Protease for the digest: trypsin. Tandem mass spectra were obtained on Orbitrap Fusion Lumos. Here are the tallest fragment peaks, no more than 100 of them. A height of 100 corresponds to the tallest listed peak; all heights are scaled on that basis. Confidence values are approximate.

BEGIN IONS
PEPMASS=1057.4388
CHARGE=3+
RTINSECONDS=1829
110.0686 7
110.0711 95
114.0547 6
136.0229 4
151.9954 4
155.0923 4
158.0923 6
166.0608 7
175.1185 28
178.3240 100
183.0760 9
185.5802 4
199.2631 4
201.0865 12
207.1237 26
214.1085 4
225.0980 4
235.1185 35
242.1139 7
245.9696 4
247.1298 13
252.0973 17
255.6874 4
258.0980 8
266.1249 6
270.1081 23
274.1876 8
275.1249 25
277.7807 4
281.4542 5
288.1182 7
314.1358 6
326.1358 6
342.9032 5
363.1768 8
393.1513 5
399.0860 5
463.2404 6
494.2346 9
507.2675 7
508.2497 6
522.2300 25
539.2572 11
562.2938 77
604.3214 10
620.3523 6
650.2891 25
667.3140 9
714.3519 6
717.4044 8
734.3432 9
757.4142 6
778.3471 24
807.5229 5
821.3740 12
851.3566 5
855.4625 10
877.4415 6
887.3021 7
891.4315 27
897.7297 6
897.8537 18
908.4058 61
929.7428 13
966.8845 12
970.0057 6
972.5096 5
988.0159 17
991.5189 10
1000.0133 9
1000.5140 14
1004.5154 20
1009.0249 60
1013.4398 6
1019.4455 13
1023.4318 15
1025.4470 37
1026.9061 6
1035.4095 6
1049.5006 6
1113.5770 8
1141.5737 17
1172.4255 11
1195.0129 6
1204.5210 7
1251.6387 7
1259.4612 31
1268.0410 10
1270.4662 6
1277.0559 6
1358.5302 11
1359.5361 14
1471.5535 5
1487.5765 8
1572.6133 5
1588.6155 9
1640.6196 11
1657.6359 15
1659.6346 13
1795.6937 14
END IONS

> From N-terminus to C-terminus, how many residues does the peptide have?
28 residues in total.

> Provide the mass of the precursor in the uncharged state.
3169.295 Da, the result of (m/z minus 1.00728) times 3.

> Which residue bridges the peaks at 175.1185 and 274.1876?
The residue mass of valine (V) is 99.0684, which matches the gap of 99.0691.

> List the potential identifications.
[Acetyl]-ASSPHQQLLHHHS[Phospho]TEVSC[Methylthio]DSSGDSNSVR, 85%; or [Acetyl]-ASSPHQQLLHHHST[Phospho]EVSC[Methylthio]DSSGDSNSVR, 15%
These differ only in where the modification sits.

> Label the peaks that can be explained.
imm H at 110.0711; b1 at 114.0547; y1-NH3 at 158.0923; y1 at 175.1185; b2-H2O at 183.0760; b2 at 201.0865; internal PH-CO at 207.1237; internal PH at 235.1185; internal HH-CO at 247.1298; internal HQ at 266.1249; b3-H2O at 270.1081; y2 at 274.1876; internal HH at 275.1249; b3 at 288.1182; internal PHQ at 363.1768; a5 at 494.2346; internal HQQL at 507.2675; b5 at 522.2300; y5 at 562.2938; internal PHQQL at 604.3214; b6 at 650.2891; internal PHQQLL at 717.4044; y7 at 734.3432; b7 at 778.3471; y8 at 821.3740; b8 at 891.4315; y17-H3PO4^2 at 897.8537; y9 at 908.4058; b9 at 1004.5154; y10 at 1023.4318; b18-H3PO4^2 at 1025.4470; a10 at 1113.5770; b10 at 1141.5737; y11 at 1172.4255; y12 at 1259.4612; y13 at 1358.5302; y13 13C at 1359.5361; y14 at 1487.5765; y15 at 1588.6155; y16-H3PO4 at 1657.6359

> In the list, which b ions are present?
b1, b2, b3, b5, b6, b7, b8, b9 and b10.

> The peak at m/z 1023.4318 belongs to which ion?
m/z 1023.4318 corresponds to y10, i.e. the last 10 residues (DSSGDSNSVR), charge 1+.

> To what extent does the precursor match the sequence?
The calculated value is m/z 1057.4399, and the resulting error is -1.0 ppm.

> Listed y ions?
y1, y2, y5, y7, y8, y9, y10, y11, y12, y13, y14 and y15.